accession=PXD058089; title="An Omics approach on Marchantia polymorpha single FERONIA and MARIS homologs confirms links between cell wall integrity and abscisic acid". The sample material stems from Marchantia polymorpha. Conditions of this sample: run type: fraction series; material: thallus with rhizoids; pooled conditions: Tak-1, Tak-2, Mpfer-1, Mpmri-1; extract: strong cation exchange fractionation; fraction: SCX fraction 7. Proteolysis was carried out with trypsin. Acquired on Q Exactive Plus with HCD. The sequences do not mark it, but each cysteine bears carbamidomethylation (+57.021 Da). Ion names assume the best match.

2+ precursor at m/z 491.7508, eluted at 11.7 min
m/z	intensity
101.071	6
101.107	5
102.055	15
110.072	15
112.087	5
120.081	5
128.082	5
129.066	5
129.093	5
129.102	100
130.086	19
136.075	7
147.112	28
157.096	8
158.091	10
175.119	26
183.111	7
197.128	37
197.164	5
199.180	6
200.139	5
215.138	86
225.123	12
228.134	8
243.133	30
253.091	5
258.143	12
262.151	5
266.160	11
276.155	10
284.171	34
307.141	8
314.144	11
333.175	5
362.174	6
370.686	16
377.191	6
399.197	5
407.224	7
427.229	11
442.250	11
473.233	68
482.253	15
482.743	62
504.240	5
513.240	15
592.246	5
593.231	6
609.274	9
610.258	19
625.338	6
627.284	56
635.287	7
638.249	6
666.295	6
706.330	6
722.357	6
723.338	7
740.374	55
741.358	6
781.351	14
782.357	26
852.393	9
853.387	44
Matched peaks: 147.112 -> y1 | 284.171 -> y2 | 399.197 -> y3 | 513.240 -> y4 | 627.284 -> y5 | 314.144 -> y5++ | 740.374 -> y6 | 370.686 -> y6++ | 427.229 -> y7++ | 243.133 -> b2 | 129.102 -> y1-H2O | 130.086 -> y1-NH3 | 266.160 -> y2-H2O | 609.274 -> y5-H2O | 610.258 -> y5-NH3 | 722.357 -> y6-H2O | 723.338 -> y6-NH3 | 362.174 -> y6-NH3++ | 225.123 -> b2-H2O | 102.055 -> a1 | 215.138 -> a2 | 482.743 -> precursor-H2O++ | 200.139 -> internal-LN-CO | 228.134 -> internal-LN | 253.091 -> internal-DH | 101.107 -> immonium K | 110.072 -> immonium H
Leading candidate: ELLNNDHK
Probability: 0.99
Mods: none
Share of listed intensity explained: 60%
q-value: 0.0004
Precursor neutral mass: 981.487 Da
Order not shown by the fragments: none